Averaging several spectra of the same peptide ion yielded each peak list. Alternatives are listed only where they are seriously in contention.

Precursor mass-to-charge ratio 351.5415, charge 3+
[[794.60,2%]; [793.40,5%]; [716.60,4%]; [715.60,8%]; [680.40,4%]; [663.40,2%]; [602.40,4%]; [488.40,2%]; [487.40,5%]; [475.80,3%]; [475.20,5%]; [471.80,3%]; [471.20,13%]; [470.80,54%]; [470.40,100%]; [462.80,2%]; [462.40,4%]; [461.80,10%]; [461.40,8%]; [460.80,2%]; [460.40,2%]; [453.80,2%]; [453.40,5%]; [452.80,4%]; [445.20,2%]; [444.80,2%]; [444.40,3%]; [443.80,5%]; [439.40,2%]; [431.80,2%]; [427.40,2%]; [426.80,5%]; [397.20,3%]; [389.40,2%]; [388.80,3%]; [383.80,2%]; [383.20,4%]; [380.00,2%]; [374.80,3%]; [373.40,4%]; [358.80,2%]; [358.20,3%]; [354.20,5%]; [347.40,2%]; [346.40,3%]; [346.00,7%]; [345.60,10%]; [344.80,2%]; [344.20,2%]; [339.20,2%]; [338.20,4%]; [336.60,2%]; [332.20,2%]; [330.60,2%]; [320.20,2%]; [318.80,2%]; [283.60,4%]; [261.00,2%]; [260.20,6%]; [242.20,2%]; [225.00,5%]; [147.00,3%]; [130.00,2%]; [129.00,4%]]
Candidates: {"ISHLDNLLK": "confident"}
Chemical formula: C47H81N13O14 | Matched intensity: 45% | Bonds covered: 7 of 8 | Order not shown by the fragments: L8-K9
Identified fragments:
[[794.60,2%] <b7 13C>; [793.40,5%] <b7>; [716.60,4%] <y6 13C>; [715.60,8%] <y6>; [680.40,4%] <b6>; [663.40,2%] <n/a>; [602.40,4%] <y5>; [488.40,2%] <y4 13C>; [487.40,5%] <y4>; [475.80,3%] <n/a>; [475.20,5%] <n/a>; [471.80,3%] <n/a>; [471.20,13%] <n/a>; [470.80,54%] <n/a>; [470.40,100%] <y8(2+)>; [462.80,2%] <n/a>; [462.40,4%] <n/a>; [461.80,10%] <n/a>; [461.40,8%] <y8-H2O(2+)>; [460.80,2%] <n/a>; [460.40,2%] <n/a>; [453.80,2%] <n/a>; [453.40,5%] <n/a>; [452.80,4%] <n/a>; [445.20,2%] <n/a>; [444.80,2%] <n/a>; [444.40,3%] <n/a>; [443.80,5%] <n/a>; [439.40,2%] <n/a>; [431.80,2%] <n/a>; [427.40,2%] <n/a>; [426.80,5%] <y7(2+)>; [397.20,3%] <n/a>; [389.40,2%] <n/a>; [388.80,3%] <n/a>; [383.80,2%] <n/a>; [383.20,4%] <n/a>; [380.00,2%] <n/a>; [374.80,3%] <n/a>; [373.40,4%] <y3>; [358.80,2%] <n/a>; [358.20,3%] <n/a>; [354.20,5%] <n/a>; [347.40,2%] <n/a>; [346.40,3%] <n/a>; [346.00,7%] <n/a>; [345.60,10%] <prec-H2O(3+)>; [344.80,2%] <n/a>; [344.20,2%] <n/a>; [339.20,2%] <n/a>; [338.20,4%] <b3>; [336.60,2%] <n/a>; [332.20,2%] <n/a>; [330.60,2%] <n/a>; [320.20,2%] <b3-H2O>; [318.80,2%] <n/a>; [283.60,4%] <n/a>; [261.00,2%] <n/a>; [260.20,6%] <y2>; [242.20,2%] <n/a>; [225.00,5%] <n/a>; [147.00,3%] <n/a>; [130.00,2%] <n/a>; [129.00,4%] <n/a>]

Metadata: The sample was obtained from Danio rerio. Fragmentation technique: CID. Fragment m/z values are accurate only to about 0.5.